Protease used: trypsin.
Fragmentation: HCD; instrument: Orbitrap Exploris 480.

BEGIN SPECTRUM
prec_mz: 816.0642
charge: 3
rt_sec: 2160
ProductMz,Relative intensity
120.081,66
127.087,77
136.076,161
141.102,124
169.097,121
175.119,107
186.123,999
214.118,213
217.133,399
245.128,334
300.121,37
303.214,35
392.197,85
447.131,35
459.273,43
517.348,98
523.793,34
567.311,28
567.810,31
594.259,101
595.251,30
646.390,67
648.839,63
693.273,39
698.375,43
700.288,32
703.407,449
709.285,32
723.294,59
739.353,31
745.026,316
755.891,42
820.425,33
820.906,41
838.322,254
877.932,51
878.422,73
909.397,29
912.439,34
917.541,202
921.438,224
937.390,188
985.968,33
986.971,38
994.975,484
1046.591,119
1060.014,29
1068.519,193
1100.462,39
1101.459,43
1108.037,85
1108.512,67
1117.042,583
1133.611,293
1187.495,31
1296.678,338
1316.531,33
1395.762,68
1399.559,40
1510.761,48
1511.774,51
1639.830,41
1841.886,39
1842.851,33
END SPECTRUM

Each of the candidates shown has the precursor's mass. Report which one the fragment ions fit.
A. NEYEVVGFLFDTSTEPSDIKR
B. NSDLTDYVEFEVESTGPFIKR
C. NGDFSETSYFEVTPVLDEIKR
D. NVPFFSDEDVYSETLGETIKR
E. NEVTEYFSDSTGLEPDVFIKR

D
The b and y ion matches total 2 for A, 4 for B, 3 for C, 26 for D and 2 for E.

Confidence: 99%
Peaks accounted for: 175.119 is y1, 303.214 is y2, 517.348 is y4, 646.390 is y5, 703.407 is y6, 917.541 is y8, 459.273 is y8^2, 1046.591 is y9, 523.793 is y9^2, 1133.611 is y10, 567.311 is y10^2, 1296.678 is y11, 648.839 is y11^2, 1395.762 is y12, 698.375 is y12^2, 1510.761 is y13, 755.891 is y13^2, 1639.830 is y14, 820.425 is y14^2, 877.932 is y15^2, 1841.886 is y16, 921.438 is y16^2, 994.975 is y17^2, 1068.519 is y18^2, 1117.042 is y19^2, 745.026 is y19^3, 214.118 is b2, 912.439 is y16-H2O^2, 985.968 is y17-H2O^2, 1060.014 is y18-NH3^2, 1108.037 is y19-H2O^2, 1108.512 is y19-NH3^2, 186.123 is a2, 217.133 is internal PF-CO, 245.128 is internal PF, 392.197 is internal PFF, 594.259 is internal PFFSD, 723.294 is internal PFFSDE, 120.081 is immonium F, 136.076 is immonium Y, 567.810 is y10^2 M+1, 1511.774 is y13 M+1